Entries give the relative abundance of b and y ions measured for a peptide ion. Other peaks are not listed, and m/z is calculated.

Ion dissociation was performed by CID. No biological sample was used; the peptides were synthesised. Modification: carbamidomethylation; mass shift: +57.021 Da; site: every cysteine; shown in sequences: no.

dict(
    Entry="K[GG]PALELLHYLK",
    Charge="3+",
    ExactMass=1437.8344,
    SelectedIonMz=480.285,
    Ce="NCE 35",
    ms2=[(147.113,8,"y1"),(260.197,7,"y2"),(262.663,1,"b4^2"),(280.663,34,"y4^2"),(327.184,5,"b5^2"),(337.205,31,"y5^2"),(340.198,10,"b2"),(383.727,13,"b6^2"),(393.747,58,"y6^2"),(411.235,15,"b3"),(423.260,44,"y3"),(440.269,6,"b7^2"),(458.269,7,"y7^2"),(508.798,25,"b8^2"),(514.811,8,"y8^2"),(524.319,24,"b4"),(550.329,34,"y9^2"),(560.319,100,"y4"),(590.330,49,"b9^2"),(598.856,73,"y10^2"),(646.872,55,"b10^2"),(653.362,66,"b5"),(673.403,51,"y5"),(766.446,48,"b6"),(786.487,20,"y6"),(879.530,12,"b7"),(915.530,5,"y7"),(1016.589,1,"b8"),(1028.614,3,"y8"),(1099.651,1,"y9")]
)

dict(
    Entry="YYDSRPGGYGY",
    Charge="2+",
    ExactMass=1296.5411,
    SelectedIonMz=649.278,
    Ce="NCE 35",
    ms2=[(239.103,6,"y2"),(327.134,19,"b2"),(402.166,4,"y3"),(428.701,1,"y8^2"),(442.161,15,"b3"),(448.698,1,"b8^2"),(459.187,1,"y4"),(486.215,8,"y9^2"),(516.209,6,"y5"),(529.193,6,"b4"),(530.230,11,"b9^2"),(558.741,40,"b10^2"),(567.746,22,"y10^2"),(613.262,100,"y6"),(685.294,88,"b5"),(769.363,11,"y7"),(782.347,2,"b6"),(839.368,3,"b7"),(856.395,28,"y8"),(896.390,8,"b8"),(971.422,91,"y9"),(1059.453,16,"b9"),(1116.474,8,"b10"),(1134.485,6,"y10")]
)

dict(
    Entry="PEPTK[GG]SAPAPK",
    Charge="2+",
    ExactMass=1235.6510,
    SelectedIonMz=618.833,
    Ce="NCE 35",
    ms2=[(227.103,6,"b2"),(244.166,8,"y2"),(406.735,1,"y7^2"),(412.255,6,"y4"),(457.259,2,"y8^2"),(461.735,1,"b8^2"),(483.293,3,"y5"),(497.254,6,"b9^2"),(505.785,100,"y9^2"),(570.325,7,"y6"),(667.341,2,"b5"),(754.373,1,"b6"),(812.462,3,"y7"),(825.410,4,"b7"),(913.510,2,"y8"),(993.500,8,"b9"),(1010.563,29,"y9")]
)

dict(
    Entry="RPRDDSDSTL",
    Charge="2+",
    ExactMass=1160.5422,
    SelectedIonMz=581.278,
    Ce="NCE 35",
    ms2=[(254.161,11,"b2"),(320.662,30,"b5^2"),(364.178,4,"b6^2"),(410.262,1,"b3"),(421.691,100,"b7^2"),(465.207,6,"b8^2"),(503.228,1,"y9^2"),(515.731,9,"b9^2"),(522.241,2,"y5"),(525.289,26,"b4"),(637.268,5,"y6"),(640.316,8,"b5"),(842.375,1,"b7"),(908.396,9,"y8"),(1005.448,2,"y9")]
)

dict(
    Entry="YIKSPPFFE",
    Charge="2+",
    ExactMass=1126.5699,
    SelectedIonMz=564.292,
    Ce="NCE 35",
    ms2=[(277.155,26,"b2"),(295.129,23,"y2"),(405.250,8,"b3"),(417.231,2,"b7^2"),(442.197,2,"y3"),(490.766,28,"b8^2"),(492.282,11,"b4"),(539.250,7,"y4"),(589.334,3,"b5"),(636.303,15,"y5"),(686.387,2,"b6"),(723.335,23,"y6"),(833.456,31,"b7"),(851.430,100,"y7"),(964.514,3,"y8"),(980.524,17,"b8")]
)

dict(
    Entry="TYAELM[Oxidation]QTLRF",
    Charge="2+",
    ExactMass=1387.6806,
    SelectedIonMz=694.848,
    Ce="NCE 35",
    ms2=[(265.118,5,"b2"),(322.187,11,"y2"),(336.155,3,"b3"),(435.271,6,"y3"),(462.752,2,"y7^2"),(465.198,4,"b4"),(536.319,7,"y4"),(562.792,8,"y9^2"),(578.282,4,"b5"),(612.308,100,"b10^2"),(644.324,2,"y10^2"),(664.378,8,"y5"),(725.317,2,"b6"),(811.413,11,"y6"),(853.376,3,"b7"),(924.497,8,"y7"),(954.424,3,"b8"),(1053.540,6,"y8"),(1067.508,5,"b9"),(1124.577,11,"y9")]
)

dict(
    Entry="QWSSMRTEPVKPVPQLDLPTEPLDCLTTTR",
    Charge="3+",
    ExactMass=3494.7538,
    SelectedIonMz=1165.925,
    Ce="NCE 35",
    ms2=[(478.262,1,"y4"),(591.346,1,"y5"),(653.819,1,"y11^2"),(702.345,3,"y12^2"),(714.359,2,"b12^2"),(751.377,32,"y6"),(758.887,5,"y13^2"),(763.893,6,"b13^2"),(776.351,2,"b6"),(812.419,2,"b14^2"),(816.401,1,"y14^2"),(866.404,6,"y7"),(872.943,1,"y15^2"),(876.448,3,"b15^2"),(877.398,4,"b7"),(932.991,3,"b16^2"),(936.972,2,"y16^2"),(979.488,4,"y8"),(985.499,42,"y17^2"),(990.504,54,"b17^2"),(1006.441,24,"b8"),(1047.046,15,"b18^2"),(1076.541,42,"y9"),(1083.559,21,"y19^2"),(1095.572,2,"b19^2"),(1103.494,5,"b9"),(1146.096,10,"b20^2"),(1147.607,22,"y20^2"),(1197.141,2,"y21^2"),(1202.562,30,"b10"),(1205.583,7,"y10"),(1210.618,11,"b21^2"),(1245.667,19,"y22^2"),(1259.144,2,"b22^2"),(1306.631,9,"y11"),(1310.189,3,"y23^2"),(1315.686,4,"b23^2"),(1330.657,31,"b11"),(1360.712,3,"y24^2"),(1373.199,23,"b24^2"),(1403.683,100,"y12"),(1427.710,2,"b12"),(1438.763,1,"y25^2"),(1453.215,2,"b25^2"),(1504.283,2,"y26^2"),(1509.757,11,"b26^2"),(1516.768,42,"y13"),(1526.778,26,"b13"),(1547.799,2,"y27^2"),(1560.281,2,"b27^2"),(1591.315,5,"y28^2"),(1631.795,13,"y14"),(1744.879,6,"y15"),(1969.990,15,"y17"),(1980.001,2,"b17")]
)

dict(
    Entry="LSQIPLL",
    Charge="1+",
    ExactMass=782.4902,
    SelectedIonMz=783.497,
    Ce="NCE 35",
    ms2=[(245.186,3,"y2"),(329.182,38,"b3"),(342.239,97,"y3"),(442.266,100,"b4"),(455.323,10,"y4"),(539.319,8,"b5"),(583.381,5,"y5"),(652.403,40,"b6"),(670.413,2,"y6")]
)